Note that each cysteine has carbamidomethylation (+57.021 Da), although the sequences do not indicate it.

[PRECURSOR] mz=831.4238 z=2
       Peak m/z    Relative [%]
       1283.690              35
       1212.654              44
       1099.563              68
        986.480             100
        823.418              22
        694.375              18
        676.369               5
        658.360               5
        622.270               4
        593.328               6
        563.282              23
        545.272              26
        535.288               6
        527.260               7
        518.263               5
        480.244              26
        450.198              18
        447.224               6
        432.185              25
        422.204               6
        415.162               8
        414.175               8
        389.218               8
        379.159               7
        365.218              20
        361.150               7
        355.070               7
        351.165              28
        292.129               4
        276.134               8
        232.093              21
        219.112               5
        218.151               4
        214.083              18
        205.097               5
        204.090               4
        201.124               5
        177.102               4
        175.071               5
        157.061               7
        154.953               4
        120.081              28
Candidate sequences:
1. SSGFALIYETLDFAK - 99%
Molecular formula: C78H116N16O24 | From protein: 40S ribosomal protein S24 (NEZAVI_LOCUS15581, A0A9P0HTF2) | Position in protein: 70-84 | Organism: Nezara viridula | Observed mass: 1660.833 Da
Matched peaks:
218.151 y2
365.218 y3
480.244 y4
593.328 y5
694.375 y6
823.418 y7
986.480 y8
1099.563 y9
1212.654 y10
1283.690 y11
175.071 b2
232.093 b3
379.159 b4
450.198 b5
563.282 b6
676.369 b7
201.124 y2-NH3
157.061 b2-H2O
214.083 b3-H2O
361.150 b4-H2O
432.185 b5-H2O
545.272 b6-H2O
658.360 b7-H2O
351.165 a4
422.204 a5
535.288 a6
177.102 internal-GF-CO
205.097 internal-GF
219.112 internal-FA
276.134 internal-GFA
292.129 internal-SGF
389.218 internal-GFAL
447.224 internal-LDFA
120.081 imm F

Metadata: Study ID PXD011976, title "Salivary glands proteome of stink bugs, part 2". The sample is from Nezara viridula. Cleaved with trypsin. Acquired on Q Exactive Plus.